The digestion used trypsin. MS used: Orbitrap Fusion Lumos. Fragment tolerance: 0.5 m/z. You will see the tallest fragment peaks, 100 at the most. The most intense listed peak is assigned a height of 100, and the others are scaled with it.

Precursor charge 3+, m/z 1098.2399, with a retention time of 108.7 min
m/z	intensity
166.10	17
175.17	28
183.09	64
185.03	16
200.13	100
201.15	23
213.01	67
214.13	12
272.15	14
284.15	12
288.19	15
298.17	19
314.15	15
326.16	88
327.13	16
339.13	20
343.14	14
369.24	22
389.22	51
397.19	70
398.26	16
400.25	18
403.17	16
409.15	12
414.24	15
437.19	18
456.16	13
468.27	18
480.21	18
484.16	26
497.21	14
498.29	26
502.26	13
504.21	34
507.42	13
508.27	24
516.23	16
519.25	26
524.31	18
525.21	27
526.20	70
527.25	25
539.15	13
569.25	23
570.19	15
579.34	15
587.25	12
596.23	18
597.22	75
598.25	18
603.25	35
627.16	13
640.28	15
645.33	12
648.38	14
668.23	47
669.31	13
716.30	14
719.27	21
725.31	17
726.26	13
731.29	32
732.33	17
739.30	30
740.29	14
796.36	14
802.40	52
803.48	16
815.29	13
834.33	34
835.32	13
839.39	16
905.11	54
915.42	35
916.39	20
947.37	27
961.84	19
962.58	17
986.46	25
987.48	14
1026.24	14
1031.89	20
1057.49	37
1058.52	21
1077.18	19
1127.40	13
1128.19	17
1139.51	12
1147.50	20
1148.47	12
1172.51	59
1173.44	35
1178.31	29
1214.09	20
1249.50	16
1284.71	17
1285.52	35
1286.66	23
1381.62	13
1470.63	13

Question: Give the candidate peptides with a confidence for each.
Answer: AQPDLAEAAATTTENPLQK(+57.02)IDAALAQVDTLR, 0.85

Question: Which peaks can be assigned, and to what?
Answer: {"200.13": "b2", "1172.51": "y11", "905.11": "y16++", "802.40": "y7", "389.22": "y3", "1057.49": "y10", "1285.52": "y12", "1173.44": "y11 isotope", "603.25": "y5", "915.42": "y8", "504.21": "y4", "731.29": "y6", "1178.31": "y21++", "175.17": "y1", "525.21": "b5", "986.46": "y9", "1286.66": "y12 isotope", "1058.52": "y10 isotope", "916.39": "y8 isotope", "1214.09": "y22++", "1077.18": "y19++", "596.23": "b6", "725.31": "b7", "1284.71": "y24++", "732.33": "y6 isotope", "803.48": "y7 isotope", "288.19": "y2", "987.48": "y9 isotope", "796.36": "b8", "497.21": "a5", "1470.63": "y13"}